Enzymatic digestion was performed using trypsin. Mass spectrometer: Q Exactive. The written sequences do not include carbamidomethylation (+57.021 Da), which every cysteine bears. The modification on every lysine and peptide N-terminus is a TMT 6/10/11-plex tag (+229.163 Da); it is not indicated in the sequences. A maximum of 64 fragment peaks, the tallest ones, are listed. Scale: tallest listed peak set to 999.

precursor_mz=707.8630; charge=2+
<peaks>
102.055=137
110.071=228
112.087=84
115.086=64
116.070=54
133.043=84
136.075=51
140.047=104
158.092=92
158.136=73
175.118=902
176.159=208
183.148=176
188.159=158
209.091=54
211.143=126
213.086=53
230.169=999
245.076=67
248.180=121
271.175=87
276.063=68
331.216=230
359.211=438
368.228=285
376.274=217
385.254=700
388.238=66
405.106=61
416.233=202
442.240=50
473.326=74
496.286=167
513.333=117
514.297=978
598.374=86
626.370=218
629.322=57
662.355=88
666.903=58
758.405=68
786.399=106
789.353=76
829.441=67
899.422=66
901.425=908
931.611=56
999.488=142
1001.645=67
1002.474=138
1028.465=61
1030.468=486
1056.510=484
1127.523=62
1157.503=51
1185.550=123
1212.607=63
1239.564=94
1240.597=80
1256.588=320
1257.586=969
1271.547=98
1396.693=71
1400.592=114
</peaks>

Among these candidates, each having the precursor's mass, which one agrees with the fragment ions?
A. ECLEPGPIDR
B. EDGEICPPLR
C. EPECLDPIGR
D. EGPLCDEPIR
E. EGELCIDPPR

Select D (EGPLCDEPIR).

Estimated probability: 99%
Fragment annotation: immonium E (102.055); immonium R-NH3 (112.087); immonium C(cam) (133.043); y1-NH3 (158.092); y1 (175.118); internal PL-CO (183.148); internal PL (211.143); cleaved tag (230.169); internal DE (245.076); y2-NH3 (271.175); internal CD (276.063); a1 (331.216); b1 (359.211); y3-NH3 (368.228); y3 (385.254); a2 (388.238); internal CDE (405.106); b2 (416.233); y4-H2O (496.286); y4 (514.297); a4 (598.374); b4 (626.370); y5 (629.322); a5 (758.405); b5 (786.399); y6 (789.353); b6 (901.425); y8 (999.488); a7 (1002.474); b7 (1030.468); y9 (1056.510); b8 (1127.523); a9 (1212.607); b9 (1240.597)